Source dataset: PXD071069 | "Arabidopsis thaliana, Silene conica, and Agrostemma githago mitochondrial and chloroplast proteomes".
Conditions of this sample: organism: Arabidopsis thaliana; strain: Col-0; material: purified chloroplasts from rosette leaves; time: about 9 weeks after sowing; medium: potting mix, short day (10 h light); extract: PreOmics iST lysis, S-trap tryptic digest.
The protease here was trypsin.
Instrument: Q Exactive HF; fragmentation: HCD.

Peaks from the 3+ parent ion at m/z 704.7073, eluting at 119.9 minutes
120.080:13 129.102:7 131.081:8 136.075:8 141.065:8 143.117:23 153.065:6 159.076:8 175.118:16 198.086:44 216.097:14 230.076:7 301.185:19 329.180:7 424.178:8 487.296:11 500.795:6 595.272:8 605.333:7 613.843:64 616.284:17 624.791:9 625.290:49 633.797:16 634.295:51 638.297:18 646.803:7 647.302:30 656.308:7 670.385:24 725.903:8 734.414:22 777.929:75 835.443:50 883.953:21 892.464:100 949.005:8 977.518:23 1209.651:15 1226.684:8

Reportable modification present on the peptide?
No, none.

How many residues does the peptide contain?
19 amino acid residues.

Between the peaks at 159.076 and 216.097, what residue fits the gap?
Between the peaks lies a gap of 57.021, matching glycine (G), for which the residue mass is 57.021.

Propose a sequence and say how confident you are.
ASGLNDSQIPEILNEISRR (0.99)

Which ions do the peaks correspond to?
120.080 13 ?
129.102 7 ?
131.081 8 a2
136.075 8 ?
141.065 8 b2-H2O
143.117 23 ?
153.065 6 ?
159.076 8 b2
175.118 16 y1
198.086 44 b3-H2O
216.097 14 b3
230.076 7 ND internal
301.185 19 a4
329.180 7 b4
424.178 8 ?
487.296 11 ?
500.795 6 y8++
595.272 8 ?
605.333 7 y10-NH3++
613.843 64 y10++
616.284 17 ?
624.791 9 ?
625.290 49 ?
633.797 16 ?
634.295 51 ?
638.297 18 ?
646.803 7 ?
647.302 30 ?
656.308 7 ?
670.385 24 y11++
725.903 8 y12-NH3++
734.414 22 y12++
777.929 75 y13++
835.443 50 y14++
883.953 21 y15-NH3++
892.464 100 y15++
949.005 8 y16++
977.518 23 y17++
1209.651 15 y10-NH3
1226.684 8 y10

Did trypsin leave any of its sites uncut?
1 (after R18).

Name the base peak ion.
Peak at m/z 892.464, assigned y15++: the last 15 residues (NDSQIPEILNEISRR), charge 2+.